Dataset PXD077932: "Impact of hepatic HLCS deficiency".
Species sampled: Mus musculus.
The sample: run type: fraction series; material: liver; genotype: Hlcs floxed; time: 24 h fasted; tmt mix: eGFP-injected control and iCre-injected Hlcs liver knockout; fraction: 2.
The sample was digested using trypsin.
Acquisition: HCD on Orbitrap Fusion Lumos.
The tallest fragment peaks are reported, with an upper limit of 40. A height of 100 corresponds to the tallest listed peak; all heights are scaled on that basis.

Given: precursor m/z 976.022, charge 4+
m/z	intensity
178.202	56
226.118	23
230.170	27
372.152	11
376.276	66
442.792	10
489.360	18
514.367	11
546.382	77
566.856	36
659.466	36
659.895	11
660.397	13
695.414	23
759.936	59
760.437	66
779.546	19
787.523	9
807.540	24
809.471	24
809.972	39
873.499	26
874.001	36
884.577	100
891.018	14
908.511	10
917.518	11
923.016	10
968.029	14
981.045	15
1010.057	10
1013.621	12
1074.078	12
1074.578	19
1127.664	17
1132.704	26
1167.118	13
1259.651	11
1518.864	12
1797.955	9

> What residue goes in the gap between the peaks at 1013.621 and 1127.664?
A difference of 114.043 is observed; it matches asparagine (N), residue mass 114.043.

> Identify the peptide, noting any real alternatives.
RK(tmt)PPVPLDWAEVQSQGEANADQQNEPQLGLK(tmt) - 99%

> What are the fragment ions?
- 884.577: y6
- 546.382: y3
- 376.276: y1
- 760.437: b11^2+ M+1
- 759.936: b11^2+
- 809.972: b12^2+ M+1
- 659.466: y4
- 566.856: b8^2+
- 874.001: b13^2+ M+1
- 230.170: tag ion
- 873.499: b13^2+
- 1132.704: b8
- 809.471: b12^2+
- 807.540: b5
- 695.414: b10^2+
- 226.118: internal PQ
- 779.546: a5
- 1074.578: b17^2+ M+1
- 489.360: y2
- 1127.664: y8
- 981.045: b15^2+
- 660.397: b9^2+ M+1
- 1074.078: b17^2+
- 1518.864: b11
- 1013.621: y7
- 659.895: b9^2+
- 514.367: b2
- 372.152: internal DQQ
- 1259.651: b21^2+
- 442.792: y6^2+
- 787.523: y5

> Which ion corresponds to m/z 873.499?
It is b13^2+ at m/z 873.499: the first 13 residues (RKPPVPLDWAEVQ), charge 2+.

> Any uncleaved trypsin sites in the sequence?
Yes, 1: after R1.